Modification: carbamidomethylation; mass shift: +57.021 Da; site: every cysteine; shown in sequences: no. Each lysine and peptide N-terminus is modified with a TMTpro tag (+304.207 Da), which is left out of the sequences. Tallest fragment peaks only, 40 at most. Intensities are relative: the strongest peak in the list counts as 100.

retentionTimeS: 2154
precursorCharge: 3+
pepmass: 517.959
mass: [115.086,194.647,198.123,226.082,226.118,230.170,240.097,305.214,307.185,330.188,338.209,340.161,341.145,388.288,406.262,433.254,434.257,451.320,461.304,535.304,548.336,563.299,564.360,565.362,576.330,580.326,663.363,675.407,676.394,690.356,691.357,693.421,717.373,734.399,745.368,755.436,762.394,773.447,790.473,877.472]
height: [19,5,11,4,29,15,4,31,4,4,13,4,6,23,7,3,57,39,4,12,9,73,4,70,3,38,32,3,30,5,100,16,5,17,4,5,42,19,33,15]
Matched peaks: 198.123 is internal PQ-28, 226.118 is internal PQ, 305.214 is cleaved tag, 340.161 is internal PQN, 406.262 is a1, 434.257 is b1, 451.320 is y1, 535.304 is a2, 548.336 is y2-17, 563.299 is b2, 565.362 is y2, 663.363 is a3, 675.407 is y3-18, 676.394 is y3-17, 691.357 is b3, 693.421 is y3, 734.399 is a4, 745.368 is b4-17, 762.394 is b4, 773.447 is y4-17, 790.473 is y4
Best match: EEQAPQNK (confident)
Modified residues: only the fixed ones; Matched intensity: 78%; Backbone bonds with an ion: 7 of 7; Protein match: L-lactate dehydrogenase A chain (Ldha, P06151); Position in protein: 15-22; Neutral mass: 1550.855 Da; Stretches of unproven order: none

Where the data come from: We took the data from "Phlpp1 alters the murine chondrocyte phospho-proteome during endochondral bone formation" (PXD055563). The sample was taken from Mus musculus. Experimental condition: material: chondrocytes; extract: total protein (unenriched); fraction: 05. Cleavage enzyme: trypsin. Data acquired on Orbitrap Fusion Lumos.